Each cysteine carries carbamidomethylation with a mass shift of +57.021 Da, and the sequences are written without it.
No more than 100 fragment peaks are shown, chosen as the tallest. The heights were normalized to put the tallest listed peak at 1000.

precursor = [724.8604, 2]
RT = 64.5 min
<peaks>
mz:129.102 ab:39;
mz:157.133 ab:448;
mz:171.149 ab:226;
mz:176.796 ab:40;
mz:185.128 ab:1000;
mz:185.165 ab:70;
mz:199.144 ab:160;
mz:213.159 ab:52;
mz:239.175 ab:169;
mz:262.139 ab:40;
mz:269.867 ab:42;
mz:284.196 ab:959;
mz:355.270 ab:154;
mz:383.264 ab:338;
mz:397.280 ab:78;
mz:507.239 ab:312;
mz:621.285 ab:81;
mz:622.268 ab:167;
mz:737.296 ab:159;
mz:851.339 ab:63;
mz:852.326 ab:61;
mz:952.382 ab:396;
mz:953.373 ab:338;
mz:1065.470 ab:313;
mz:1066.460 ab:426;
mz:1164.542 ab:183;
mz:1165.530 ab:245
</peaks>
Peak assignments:
262.14 y2
507.24 y5
622.27 y6
737.30 y7
852.33 y8
953.37 y9
1066.46 y10
1165.53 y11
185.13 b2
284.20 b3
383.26 b4
129.10 y1-H2O
157.13 a2
355.27 a4
171.15 internal-VV-CO
185.17 internal-LV-CO
199.14 internal-VV
213.16 internal-LV
Likeliest peptide: ALVVITDN[Deamidated]N[Deamidated]SGTDK
Certainty: 99%
Molecular formula: C60H101N15O26 | Calculated mass: 1447.7042 Da | Error: +1.4 ppm | Share of listed intensity explained: 79% | Cleavages seen: 9 of 13 | Source protein: Hemicentin-like protein (g11674, M1HHN9) | Residues: 386-399 | Taxon: Stylophora pistillata | Stretches of unproven order: A1-L2, S10-T12, D13-K14

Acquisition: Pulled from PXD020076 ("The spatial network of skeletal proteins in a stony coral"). Organism: Stylophora pistillata. Experimental condition: material: skeleton (cleaned skeletal powder); treatment: BS3 cross-linking; extract: EDTA-soluble skeletal organic matrix. Digest: trypsin. The instrument in this experiment was Q Exactive HF.